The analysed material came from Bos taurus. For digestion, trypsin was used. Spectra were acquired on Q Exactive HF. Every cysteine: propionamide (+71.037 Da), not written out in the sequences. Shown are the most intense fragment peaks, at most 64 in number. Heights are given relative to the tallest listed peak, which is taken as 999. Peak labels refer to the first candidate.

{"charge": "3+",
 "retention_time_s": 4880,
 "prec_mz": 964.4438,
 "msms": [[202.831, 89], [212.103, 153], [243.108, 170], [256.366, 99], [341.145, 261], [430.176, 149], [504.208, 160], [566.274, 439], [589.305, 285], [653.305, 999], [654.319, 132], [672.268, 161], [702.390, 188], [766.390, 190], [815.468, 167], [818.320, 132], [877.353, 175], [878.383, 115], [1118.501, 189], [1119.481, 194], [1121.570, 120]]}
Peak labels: 653.305 y5, 566.274 y4, 589.305 y5-CH4SO, 341.145 int(PNE), 1119.481 b10-NH3, 766.390 y6, 1118.501 b10-H2O, 702.390 y6-CH4SO, 243.108 b2, 815.468 y7-CH4SO, 672.268 b6, 504.208 int(PNEY), 212.103 int(NP), 430.176 int(NPM(+15.99)A), 818.320 b7-NH3, 1121.570 y9
Match: QNPM(+15.99)ANYTSIPNEYMNQLISPFM(+15.99)R (85%) or QNPMANYTSIPNEYM(+15.99)NQLISPFM(+15.99)R (5%)
The site of the modification is ambiguous.
Modified residues: oxidation on M4 and oxidation on M23
Formula: C125H191N33O40S3
Intensity explained: 87%
Backbone bonds with an ion: 6 of 23
Residues the ladder does not order: Q1-N2, P3-N6, Y7-M15, N16-L18, P21-R24